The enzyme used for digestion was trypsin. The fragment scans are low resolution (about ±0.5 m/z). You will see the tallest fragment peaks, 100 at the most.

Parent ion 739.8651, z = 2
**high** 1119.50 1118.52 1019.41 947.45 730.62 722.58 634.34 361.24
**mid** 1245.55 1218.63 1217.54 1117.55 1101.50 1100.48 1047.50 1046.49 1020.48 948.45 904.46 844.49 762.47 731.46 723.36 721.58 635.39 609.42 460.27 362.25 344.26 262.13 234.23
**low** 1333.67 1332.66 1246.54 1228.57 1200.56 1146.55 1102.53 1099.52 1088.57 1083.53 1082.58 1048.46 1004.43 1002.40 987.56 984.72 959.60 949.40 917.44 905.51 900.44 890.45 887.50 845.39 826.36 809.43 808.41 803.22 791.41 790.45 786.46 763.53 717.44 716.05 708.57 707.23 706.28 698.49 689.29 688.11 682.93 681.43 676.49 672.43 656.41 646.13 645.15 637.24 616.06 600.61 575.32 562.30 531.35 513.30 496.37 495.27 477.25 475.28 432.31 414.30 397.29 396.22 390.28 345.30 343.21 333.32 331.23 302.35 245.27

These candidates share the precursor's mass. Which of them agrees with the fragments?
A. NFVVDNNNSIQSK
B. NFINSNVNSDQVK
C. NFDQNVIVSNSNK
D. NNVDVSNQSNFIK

A. Matching b and y ions: 23 for A, 7 for B, 7 for C and 2 for D.

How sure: confident
Peak assignments:
  362.25 y3
  475.28 y4
  562.30 y5
  676.49 y6
  790.45 y7
  904.46 y8
  1019.41 y9
  1118.52 y10
  1217.54 y11
  609.42 y11++
  262.13 b2
  361.24 b3
  460.27 b4
  575.32 b5
  917.44 b8
  1004.43 b9
  1117.55 b10
  1245.55 b11
  1332.66 b12
  887.50 y8-NH3
  1200.56 y11-NH3
  343.21 b3-H2O
  900.44 b8-NH3
  1099.52 b10-H2O
  1100.48 b10-NH3
  1228.57 b11-NH3
  432.31 a4
  234.23 y2 or a2
  344.26 b3-NH3 or y3-H2O
  730.62 p-H2O++
  791.41 y7 isotope
  905.51 y8 isotope
  1020.48 y9 isotope
  1119.50 y10 isotope
  1218.63 y11 isotope
  1246.54 b11 isotope